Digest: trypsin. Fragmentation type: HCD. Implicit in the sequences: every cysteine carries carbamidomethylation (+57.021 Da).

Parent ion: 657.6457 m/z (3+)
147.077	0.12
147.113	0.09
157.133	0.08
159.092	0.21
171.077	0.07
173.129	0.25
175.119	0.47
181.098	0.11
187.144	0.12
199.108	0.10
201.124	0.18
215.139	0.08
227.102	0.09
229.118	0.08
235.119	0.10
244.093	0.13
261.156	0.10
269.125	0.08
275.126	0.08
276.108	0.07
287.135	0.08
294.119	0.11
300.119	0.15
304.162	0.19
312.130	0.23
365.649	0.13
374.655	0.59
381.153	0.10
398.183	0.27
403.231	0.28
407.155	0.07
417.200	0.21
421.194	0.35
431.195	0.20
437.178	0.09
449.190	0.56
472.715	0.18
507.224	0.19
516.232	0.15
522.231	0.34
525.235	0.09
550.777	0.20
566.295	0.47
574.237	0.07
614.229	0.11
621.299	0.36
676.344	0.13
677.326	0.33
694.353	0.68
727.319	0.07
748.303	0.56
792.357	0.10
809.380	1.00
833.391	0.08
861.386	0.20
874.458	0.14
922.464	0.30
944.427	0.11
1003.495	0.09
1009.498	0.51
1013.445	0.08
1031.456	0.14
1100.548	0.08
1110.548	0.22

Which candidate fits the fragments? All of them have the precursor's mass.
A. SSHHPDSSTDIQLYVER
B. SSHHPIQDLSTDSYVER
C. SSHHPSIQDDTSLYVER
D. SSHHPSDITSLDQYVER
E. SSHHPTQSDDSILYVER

Option D, SSHHPSDITSLDQYVER. Matched b and y ions: 8 for A, 6 for B, 6 for C, 16 for D and 6 for E.

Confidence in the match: high
Peaks accounted for: a2 at 147.077 | int SL-CO at 173.129 | y1 at 175.119 | int IT-CO at 187.144 | int SL at 201.124 | int IT at 215.139 | int DI at 229.118 | int HP at 235.119 | int DQ at 244.093 | int HH at 275.126 | y2-NH3 at 287.135 | b3-H2O at 294.119 | int PSD at 300.119 | y2 at 304.162 | b3 at 312.130 | b7-H2O^2 at 365.649 | b7^2 at 374.655 | y3 at 403.231 | int DQY at 407.155 | int SDIT at 417.200 | a4 at 421.194 | b8^2 at 431.195 | int HPSD at 437.178 | b4 at 449.190 | b9-H2O^2 at 472.715 | b10-H2O^2 at 516.232 | b10^2 at 525.235 | y4 at 566.295 | y5-H2O at 676.344 | y5-NH3 at 677.326 | y5 at 694.353 | b7 at 748.303 | y6-NH3 at 792.357 | y6 at 809.380 | a8 at 833.391 | b8 at 861.386 | y7 at 922.464 | b9-H2O at 944.427 | y8 at 1009.498 | b10-H2O at 1031.456 | y9 at 1110.548